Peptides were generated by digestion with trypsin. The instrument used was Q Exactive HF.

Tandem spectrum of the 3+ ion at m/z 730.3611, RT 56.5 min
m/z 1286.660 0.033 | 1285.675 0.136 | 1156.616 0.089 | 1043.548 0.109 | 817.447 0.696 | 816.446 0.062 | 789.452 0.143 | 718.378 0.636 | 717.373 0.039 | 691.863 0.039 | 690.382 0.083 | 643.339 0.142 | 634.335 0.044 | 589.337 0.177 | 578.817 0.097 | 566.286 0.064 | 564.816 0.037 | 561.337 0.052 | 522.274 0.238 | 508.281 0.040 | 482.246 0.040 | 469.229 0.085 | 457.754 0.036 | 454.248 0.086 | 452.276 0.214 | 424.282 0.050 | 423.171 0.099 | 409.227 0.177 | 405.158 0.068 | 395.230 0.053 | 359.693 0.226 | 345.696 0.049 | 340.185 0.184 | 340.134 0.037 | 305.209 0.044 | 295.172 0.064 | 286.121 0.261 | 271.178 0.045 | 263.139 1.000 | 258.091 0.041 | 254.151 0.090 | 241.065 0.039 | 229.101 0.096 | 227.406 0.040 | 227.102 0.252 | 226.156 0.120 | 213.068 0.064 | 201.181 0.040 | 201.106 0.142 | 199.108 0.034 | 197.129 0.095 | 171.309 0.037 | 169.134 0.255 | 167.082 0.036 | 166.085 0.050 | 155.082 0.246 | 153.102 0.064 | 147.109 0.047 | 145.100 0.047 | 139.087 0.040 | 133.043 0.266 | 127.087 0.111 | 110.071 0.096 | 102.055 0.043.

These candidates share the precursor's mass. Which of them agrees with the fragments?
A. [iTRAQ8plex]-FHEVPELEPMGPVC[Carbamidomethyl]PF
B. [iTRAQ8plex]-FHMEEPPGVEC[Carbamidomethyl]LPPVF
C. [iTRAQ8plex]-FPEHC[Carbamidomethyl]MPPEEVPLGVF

The answer is A, [iTRAQ8plex]-FHEVPELEPMGPVC[Carbamidomethyl]PF. Tally of matched b and y ions: 18 for A, 4 for B and 2 for C.

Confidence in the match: 99%
Labelled peaks:
ion	m/z
imm(E)	102.06
imm(H)	110.07
internal-GP-CO	127.09
imm(C(cam))	133.04
internal-GP	155.08
y(1)	166.09
internal-VP-CO	169.13
internal-VP	197.13
internal-PE-CO	199.11
internal-PM-CO	201.11
internal-PE	227.10
internal-PM	229.10
internal-GPV	254.15
internal-C[Carbamidomethyl]P	258.09
y(2)	263.14
internal-PMG	286.12
b(2) 2+	295.17
intact tag	305.21
internal-PEL	340.19
b(3) 2+	359.69
y(3)-H2O	405.16
b(4) 2+	409.23
y(3)	423.17
a(1)	424.28
b(1)	452.28
b(5) 2+	457.75
internal-PELE	469.23
b(6) 2+	522.27
a(2)	561.34
b(7) 2+	578.82
b(2)	589.34
b(8)-H2O 2+	634.34
b(8) 2+	643.34
a(3)	690.38
b(9) 2+	691.86
b(3)	718.38
a(4)	789.45
b(4)	817.45
b(6)	1043.55
b(7)	1156.62
b(8)	1285.68